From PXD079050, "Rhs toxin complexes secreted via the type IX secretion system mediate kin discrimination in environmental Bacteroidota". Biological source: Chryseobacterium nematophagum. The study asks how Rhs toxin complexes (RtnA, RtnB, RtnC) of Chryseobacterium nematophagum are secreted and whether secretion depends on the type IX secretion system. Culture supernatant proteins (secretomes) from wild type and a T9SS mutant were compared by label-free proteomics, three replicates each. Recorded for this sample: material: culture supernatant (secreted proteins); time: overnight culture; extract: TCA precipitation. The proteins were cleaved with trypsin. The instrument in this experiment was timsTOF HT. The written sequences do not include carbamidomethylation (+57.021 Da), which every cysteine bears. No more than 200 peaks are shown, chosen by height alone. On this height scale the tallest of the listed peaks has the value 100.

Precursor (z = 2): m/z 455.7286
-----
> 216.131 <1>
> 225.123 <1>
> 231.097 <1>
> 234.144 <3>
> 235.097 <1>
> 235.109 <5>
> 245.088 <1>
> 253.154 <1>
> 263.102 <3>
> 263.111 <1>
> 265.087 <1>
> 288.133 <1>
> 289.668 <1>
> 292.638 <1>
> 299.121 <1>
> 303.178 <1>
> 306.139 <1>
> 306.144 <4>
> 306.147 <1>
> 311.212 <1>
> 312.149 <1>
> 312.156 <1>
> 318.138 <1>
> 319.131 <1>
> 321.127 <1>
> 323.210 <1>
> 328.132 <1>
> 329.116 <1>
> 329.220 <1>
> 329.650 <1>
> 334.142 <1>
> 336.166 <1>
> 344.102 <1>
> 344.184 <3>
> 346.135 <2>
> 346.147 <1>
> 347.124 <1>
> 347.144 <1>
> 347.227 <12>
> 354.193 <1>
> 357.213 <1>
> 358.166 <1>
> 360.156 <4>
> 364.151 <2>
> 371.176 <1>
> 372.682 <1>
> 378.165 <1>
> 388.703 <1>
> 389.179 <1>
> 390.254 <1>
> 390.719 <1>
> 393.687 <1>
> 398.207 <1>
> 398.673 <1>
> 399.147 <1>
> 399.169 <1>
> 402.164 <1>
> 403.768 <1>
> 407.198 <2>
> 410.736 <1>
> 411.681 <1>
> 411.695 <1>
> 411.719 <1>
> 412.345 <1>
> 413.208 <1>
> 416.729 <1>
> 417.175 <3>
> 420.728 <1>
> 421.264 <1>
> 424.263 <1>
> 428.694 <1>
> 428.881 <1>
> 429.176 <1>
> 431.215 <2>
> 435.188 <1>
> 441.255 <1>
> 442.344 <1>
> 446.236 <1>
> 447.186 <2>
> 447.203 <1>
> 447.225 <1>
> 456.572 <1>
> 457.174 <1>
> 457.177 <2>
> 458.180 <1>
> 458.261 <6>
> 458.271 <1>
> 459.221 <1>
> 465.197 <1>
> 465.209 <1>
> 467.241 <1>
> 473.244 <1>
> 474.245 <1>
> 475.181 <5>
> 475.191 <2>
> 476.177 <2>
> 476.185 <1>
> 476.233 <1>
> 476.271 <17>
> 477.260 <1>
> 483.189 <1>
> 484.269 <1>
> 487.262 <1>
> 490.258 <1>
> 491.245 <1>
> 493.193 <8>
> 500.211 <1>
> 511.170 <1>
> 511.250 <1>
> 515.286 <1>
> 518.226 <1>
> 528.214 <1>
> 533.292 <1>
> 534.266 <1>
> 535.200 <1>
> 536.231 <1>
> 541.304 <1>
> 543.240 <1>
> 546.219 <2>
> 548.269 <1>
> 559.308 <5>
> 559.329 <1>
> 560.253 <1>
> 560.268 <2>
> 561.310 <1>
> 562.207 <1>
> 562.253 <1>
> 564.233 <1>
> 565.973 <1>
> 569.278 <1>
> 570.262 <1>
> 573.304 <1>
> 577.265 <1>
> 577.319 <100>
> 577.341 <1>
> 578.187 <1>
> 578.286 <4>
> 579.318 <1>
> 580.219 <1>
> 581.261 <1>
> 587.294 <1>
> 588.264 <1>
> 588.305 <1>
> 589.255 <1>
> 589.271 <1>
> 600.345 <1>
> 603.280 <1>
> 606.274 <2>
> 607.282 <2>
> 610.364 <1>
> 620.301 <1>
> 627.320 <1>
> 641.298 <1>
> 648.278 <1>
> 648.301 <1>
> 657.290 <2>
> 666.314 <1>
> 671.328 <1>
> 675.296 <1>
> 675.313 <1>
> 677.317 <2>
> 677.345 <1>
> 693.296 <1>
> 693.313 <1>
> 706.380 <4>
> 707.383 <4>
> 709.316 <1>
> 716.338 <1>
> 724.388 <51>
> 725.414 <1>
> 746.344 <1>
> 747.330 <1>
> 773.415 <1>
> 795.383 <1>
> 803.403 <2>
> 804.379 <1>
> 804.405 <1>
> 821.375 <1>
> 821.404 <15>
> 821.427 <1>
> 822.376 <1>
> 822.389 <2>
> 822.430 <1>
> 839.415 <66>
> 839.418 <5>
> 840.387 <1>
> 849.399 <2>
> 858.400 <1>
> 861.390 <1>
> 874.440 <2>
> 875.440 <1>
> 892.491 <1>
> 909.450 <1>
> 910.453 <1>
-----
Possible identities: {"ADFTEISK": "possible, 55%", "AFDTEISK": "unlikely, 20%"}
Matched peaks for the first candidate: 577.319 -> y5, 839.415 -> y7, 724.388 -> y6, 476.271 -> y4, 821.404 -> y7-H2O, 347.227 -> y3, 493.193 -> internal-DFTE, 458.261 -> y4-H2O, 235.109 -> internal-DF-CO, 559.308 -> y5-H2O, 706.380 -> y6-H2O, 360.156 -> internal-FTE-H2O, 306.144 -> a3, 707.383 -> y6-H2O 13C, 344.184 -> internal-TEI, 417.175 -> b4-H2O, 263.102 -> internal-DF, 234.144 -> y2, 364.151 -> internal-DFT, 822.389 -> y7-NH3, 546.219 -> b5-H2O, 431.215 -> internal-TEIS, 677.317 -> b6, 231.097 -> internal-TE, 378.165 -> internal-FTE, 910.453 -> p, 329.220 -> y3-H2O, 564.233 -> b5, 334.142 -> b3, 435.188 -> b4, 746.344 -> b7-H2O, 216.131 -> y2-H2O, 411.695 -> y7-NH3^2+